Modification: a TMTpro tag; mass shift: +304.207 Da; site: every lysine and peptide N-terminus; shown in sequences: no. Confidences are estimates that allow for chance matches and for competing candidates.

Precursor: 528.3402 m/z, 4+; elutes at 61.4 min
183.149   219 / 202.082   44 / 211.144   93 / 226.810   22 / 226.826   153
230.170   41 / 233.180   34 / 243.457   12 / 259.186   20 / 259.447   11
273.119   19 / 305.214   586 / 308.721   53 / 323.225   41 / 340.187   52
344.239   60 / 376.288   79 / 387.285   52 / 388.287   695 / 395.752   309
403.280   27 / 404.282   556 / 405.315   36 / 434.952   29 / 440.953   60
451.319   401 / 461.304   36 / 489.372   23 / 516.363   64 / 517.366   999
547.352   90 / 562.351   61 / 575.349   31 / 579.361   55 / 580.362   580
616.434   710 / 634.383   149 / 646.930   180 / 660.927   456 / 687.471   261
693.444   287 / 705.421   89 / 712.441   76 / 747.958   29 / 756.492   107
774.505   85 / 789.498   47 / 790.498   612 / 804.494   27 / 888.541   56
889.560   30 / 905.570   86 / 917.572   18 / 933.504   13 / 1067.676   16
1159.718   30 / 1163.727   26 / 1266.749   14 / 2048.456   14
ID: VIVASNKPLEK (0.99)
Calculated mass: 2109.3343 Da; Mass error: -1.2 ppm; Explained intensity: 78%; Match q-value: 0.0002; Protein match: Transcriptional regulator (dctD, Q6MJ90); Precursor neutral mass: 2109.332 Da; Residues whose order the peaks leave open: none
Peak identities:
183.149   219 PL-CO internal / 202.082   44 SN internal / 211.144   93 PL internal / 226.810   22 none / 226.826   153 none
230.170   41 none / 233.180   34 none / 243.457   12 none / 259.186   20 none / 259.447   11 none
273.119   19 ASN internal / 305.214   586 tag ion / 308.721   53 none / 323.225   41 none / 340.187   52 PLE internal
344.239   60 none / 376.288   79 a1 / 387.285   52 none / 388.287   695 none / 395.752   309 y4²⁺
403.280   27 none / 404.282   556 b1 / 405.315   36 none / 434.952   29 none / 440.953   60 none
451.319   401 y1 / 461.304   36 none / 489.372   23 a2 / 516.363   64 none / 517.366   999 b2
547.352   90 NK internal / 562.351   61 y2-H2O / 575.349   31 none / 579.361   55 none / 580.362   580 y2
616.434   710 b3 / 634.383   149 SNK internal / 646.930   180 none / 660.927   456 b7²⁺ / 687.471   261 b4
693.444   287 y3 / 705.421   89 ASNK internal / 712.441   76 y7²⁺ / 747.958   29 y8²⁺ / 756.492   107 b5-H2O
774.505   85 b5 / 789.498   47 none / 790.498   612 y4 / 804.494   27 none / 888.541   56 b6
889.560   30 none / 905.570   86 none / 917.572   18 none / 933.504   13 none / 1067.676   16 none
1159.718   30 none / 1163.727   26 none / 1266.749   14 none / 2048.456   14 none

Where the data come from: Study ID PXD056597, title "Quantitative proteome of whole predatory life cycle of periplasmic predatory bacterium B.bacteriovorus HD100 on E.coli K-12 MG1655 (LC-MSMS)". Organism(s): Bdellovibrio bacteriovorus HD100. Sample conditions: strain: HD100 and K-12 MG1655; material: cell pellet; genotype: wild type; medium: Ca/HEPES buffer. enzyme=trypsin. The peptides were measured on Orbitrap Fusion Lumos.